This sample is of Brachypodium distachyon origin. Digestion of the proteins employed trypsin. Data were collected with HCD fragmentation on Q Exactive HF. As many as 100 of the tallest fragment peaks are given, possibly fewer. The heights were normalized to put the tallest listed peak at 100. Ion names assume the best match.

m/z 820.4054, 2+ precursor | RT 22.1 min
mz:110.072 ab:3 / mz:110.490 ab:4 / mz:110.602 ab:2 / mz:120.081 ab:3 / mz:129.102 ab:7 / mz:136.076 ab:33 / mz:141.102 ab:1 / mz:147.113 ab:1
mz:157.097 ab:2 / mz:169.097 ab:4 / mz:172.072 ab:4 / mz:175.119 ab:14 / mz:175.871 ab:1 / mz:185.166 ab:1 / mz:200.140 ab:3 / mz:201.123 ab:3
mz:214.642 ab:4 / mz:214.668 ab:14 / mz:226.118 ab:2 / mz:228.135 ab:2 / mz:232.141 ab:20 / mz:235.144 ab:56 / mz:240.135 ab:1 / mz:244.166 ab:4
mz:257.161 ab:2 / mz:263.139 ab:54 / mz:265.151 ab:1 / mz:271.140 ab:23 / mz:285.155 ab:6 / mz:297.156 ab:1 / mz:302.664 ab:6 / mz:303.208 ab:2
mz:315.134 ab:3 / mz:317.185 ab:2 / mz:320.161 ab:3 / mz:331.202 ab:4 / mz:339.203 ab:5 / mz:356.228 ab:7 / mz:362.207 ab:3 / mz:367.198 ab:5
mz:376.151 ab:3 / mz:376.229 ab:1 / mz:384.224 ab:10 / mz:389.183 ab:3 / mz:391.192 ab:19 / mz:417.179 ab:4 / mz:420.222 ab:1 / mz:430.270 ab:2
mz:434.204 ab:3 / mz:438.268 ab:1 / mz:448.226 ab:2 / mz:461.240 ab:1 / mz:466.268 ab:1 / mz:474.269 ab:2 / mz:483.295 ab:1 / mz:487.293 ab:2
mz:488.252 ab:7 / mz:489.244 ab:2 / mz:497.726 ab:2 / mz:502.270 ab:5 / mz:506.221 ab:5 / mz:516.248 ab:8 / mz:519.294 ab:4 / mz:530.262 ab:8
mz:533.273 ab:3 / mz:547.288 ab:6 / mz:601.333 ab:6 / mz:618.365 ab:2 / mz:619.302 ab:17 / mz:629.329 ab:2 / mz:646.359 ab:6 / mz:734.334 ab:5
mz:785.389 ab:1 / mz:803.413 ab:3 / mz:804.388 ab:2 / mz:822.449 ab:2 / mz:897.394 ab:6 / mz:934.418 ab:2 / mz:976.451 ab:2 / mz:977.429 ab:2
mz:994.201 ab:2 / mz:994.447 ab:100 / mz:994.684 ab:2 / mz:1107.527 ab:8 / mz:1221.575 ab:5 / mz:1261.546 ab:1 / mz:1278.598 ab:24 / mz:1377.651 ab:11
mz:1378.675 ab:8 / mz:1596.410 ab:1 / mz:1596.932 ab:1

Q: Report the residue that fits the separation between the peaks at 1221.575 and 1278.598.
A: Spacing 57.023 -> glycine (G), residue mass 57.021.

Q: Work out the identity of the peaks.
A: 994.447 -> y8; 235.144 -> a2; 263.139 -> b2; 136.076 -> immonium Y; 1278.598 -> y11; 271.140 -> internal-VGN; 391.192 -> y3; 619.302 -> y5; 175.119 -> y1; 1377.651 -> y12; 384.224 -> internal-VGNL; 516.248 -> b5-NH3; 1107.527 -> y9; 129.102 -> internal-VG-CO; 488.252 -> internal-NLPY; 285.155 -> internal-GNL; 646.359 -> b6; 897.394 -> y7; 734.334 -> y6; 506.221 -> y4; 1221.575 -> y10; 172.072 -> internal-GN; 533.273 -> b5; 376.151 -> internal-PYD; 362.207 -> b3; 434.204 -> internal-YVGN; 320.161 -> internal-YVG; 200.140 -> internal-NL-CO; 157.097 -> internal-VG; 629.329 -> b6-NH3; 618.365 -> a6; 497.726 -> y8++; 228.135 -> internal-NL; 977.429 -> y8-NH3

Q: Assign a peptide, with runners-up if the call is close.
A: VYVGNLPYDIDSER (prob. 0.99)

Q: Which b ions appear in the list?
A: b2, b3, b5 and b6.

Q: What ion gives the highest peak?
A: That peak, m/z 994.447, is y8: the last 8 residues (PYDIDSER), charge 1+.

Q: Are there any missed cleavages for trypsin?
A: Zero missed sites.

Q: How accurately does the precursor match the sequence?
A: By calculation the m/z is 820.4018, which means an error of +4.4 ppm.